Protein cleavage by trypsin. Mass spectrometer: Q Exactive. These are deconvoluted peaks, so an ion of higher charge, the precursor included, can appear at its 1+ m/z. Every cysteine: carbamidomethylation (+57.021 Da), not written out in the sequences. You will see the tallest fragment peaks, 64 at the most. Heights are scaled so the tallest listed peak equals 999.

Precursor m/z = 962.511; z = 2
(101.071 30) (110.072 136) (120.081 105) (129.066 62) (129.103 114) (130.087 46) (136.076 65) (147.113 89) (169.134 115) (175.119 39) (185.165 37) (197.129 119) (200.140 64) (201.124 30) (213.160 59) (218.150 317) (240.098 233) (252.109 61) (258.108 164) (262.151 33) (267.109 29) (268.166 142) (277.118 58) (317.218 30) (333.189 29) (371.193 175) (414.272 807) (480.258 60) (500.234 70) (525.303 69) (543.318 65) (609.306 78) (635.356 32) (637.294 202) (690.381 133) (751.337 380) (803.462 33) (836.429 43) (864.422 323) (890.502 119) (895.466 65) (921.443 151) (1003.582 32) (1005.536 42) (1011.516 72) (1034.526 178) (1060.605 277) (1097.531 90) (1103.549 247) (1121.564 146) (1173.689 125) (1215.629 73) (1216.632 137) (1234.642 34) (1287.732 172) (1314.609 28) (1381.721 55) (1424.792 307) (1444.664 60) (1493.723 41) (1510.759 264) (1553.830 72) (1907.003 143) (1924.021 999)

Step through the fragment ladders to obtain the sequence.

The precursor has m/z 962.511 and charge 2+, which gives a neutral mass of 1923.007 Da.

The y ladder begins at 19.018 (water plus a proton) and is read from the C-terminus:
y1 147.113: +128.095 = K
y2 218.150: +71.037 = A
y3 317.218: +99.068 = V
y4 414.272: +97.054 = P
y5 543.318: +129.046 = E
y6 690.381: +147.063 = F
y7 803.462: +113.081 = L/I
y8 890.502: +87.040 = S
y9 1003.582: +113.080 = L/I
y10 1060.605: +57.023 = G
y11 1173.689: +113.084 = L/I
y12 1287.732: +114.043 = N
y13 1424.792: +137.060 = H
y14 1553.830: +129.038 = E
Delta mass, final y ion to intact peptide (MH+): 370.18 = a stretch of undetermined residues

b ladder (N-terminus first), start = proton (1.007):
b2 258.108: +257.101 = a gap that fits A + W, or C(+57.02) + P, or E + Q (order open)
b3 371.193: +113.085 = L/I
b4 500.234: +129.041 = E
b5 637.294: +137.060 = H
b6 751.337: +114.043 = N
b7 864.422: +113.085 = L/I
b8 921.443: +57.021 = G
b9 1034.526: +113.083 = L/I
b10 1121.564: +87.038 = S
b11 1234.642: +113.078 = L/I
b12 1381.721: +147.079 = F
b13 1510.759: +129.038 = E

Putting the steps together: [gap 257.101]LEHNLGLSLFEPVAK. This is not a full sequence. Leu and Ile weigh the same, so both are written L.

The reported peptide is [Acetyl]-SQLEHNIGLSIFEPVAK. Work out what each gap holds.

- [Acetyl]-SQ: calculated 257.101, observed 257.101
The whole peptide comes to 1923.010 Da, against 1923.007 measured.

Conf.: 99%
Peak assignments: 101.071: Q immonium, 110.072: H immonium, 120.081: F immonium, 129.103: y1-H2O, 130.087: y1-NH3, 147.113: y1, 169.134: PV-CO internal, 197.129: PV internal, 200.140: y2-H2O, 201.124: y2-NH3, 218.150: y2, 240.098: b2-H2O, 252.109: HN internal, 258.108: b2, 267.109: EH internal, 268.166: PVA internal, 277.118: FE internal, 317.218: y3, 371.193: b3, 414.272: y4, 500.234: b4, 525.303: y5-H2O, 543.318: y5, 609.306: b11-NH3^2, 637.294: b5, 690.381: y6, 751.337: b6, 803.462: y7, 836.429: a7, 864.422: b7, 890.502: y8, 921.443: b8, 1003.582: y9, 1034.526: b9, 1060.605: y10, 1103.549: b10-H2O, 1121.564: b10, 1173.689: y11, 1216.632: b11-H2O, 1234.642: b11, 1287.732: y12, 1381.721: b12, 1424.792: y13, 1493.723: b13-NH3, 1510.759: b13, 1553.830: y14, 1924.021: prec